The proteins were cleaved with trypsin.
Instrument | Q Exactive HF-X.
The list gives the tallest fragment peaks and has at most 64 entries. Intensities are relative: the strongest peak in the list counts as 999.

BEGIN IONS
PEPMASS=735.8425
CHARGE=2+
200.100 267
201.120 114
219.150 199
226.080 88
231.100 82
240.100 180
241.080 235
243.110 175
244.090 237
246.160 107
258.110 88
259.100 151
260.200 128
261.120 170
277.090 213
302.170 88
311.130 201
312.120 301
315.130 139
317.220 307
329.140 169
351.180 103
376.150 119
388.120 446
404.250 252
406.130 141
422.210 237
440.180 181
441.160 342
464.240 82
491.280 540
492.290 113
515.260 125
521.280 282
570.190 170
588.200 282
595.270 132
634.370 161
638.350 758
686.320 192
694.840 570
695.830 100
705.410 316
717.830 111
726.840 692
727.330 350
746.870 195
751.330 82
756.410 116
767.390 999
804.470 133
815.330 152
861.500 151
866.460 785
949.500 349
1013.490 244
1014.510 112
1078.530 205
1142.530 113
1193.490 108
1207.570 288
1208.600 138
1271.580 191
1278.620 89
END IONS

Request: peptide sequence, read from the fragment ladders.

Precursor m/z = 735.8425, charge = 2+, neutral mass = 1469.670 Da.

y-ion ladder, read starting at the C-terminus, from H2O plus a proton (19.018):
y2 260.200: +241.182 = a gap consistent with K + L/I
y3 317.220: +57.020 = G
y4 404.250: +87.030 = S
y5 491.280: +87.030 = S
y6 638.350: +147.070 = F
y7 767.390: +129.040 = E
y8 866.460: +99.070 = V
y9 1013.490: +147.030 = M(+15.99)
y10 1142.530: +129.040 = E
y11 1271.580: +129.050 = E
Gap between the last y ion and the whole peptide (MH+): 199.10 = a gap consistent with A + Q

The b-ion series, read from the N-terminus, with a start of 1.007 (one proton):
b2 200.100: +199.093 = a gap consistent with A + Q
b3 329.140: +129.040 = E

These steps get as far as {199.093}EEM(+15.99)VEFSSG{241.182}, leaving the gaps open.

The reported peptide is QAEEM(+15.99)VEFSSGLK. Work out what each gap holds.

- QA: calculated 199.096, observed 199.093
- LK: calculated 241.179, observed 241.182
The peptide's calculated mass is 1469.671 Da.

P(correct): 0.99
Labelled peaks: {"y2": 260.200, "y3": 317.220, "y4": 404.250, "y5": 491.280, "y6": 638.350, "y7": 767.390, "y8": 866.460, "y9": 1013.490, "y10": 1142.530, "y11": 1271.580, "b2": 200.100, "b3": 329.140, "y9-64": 949.500, "y12-64": 1278.620, "b3-18": 311.130, "b3-17": 312.120, "b4-18": 440.180, "b4-17": 441.160, "b5-17": 588.200, "b7-18": 815.330, "b11-18": 1193.490, "precursor-18^2": 726.840, "precursor-17^2": 727.330, "internal-EM(+15.99)V": 376.150}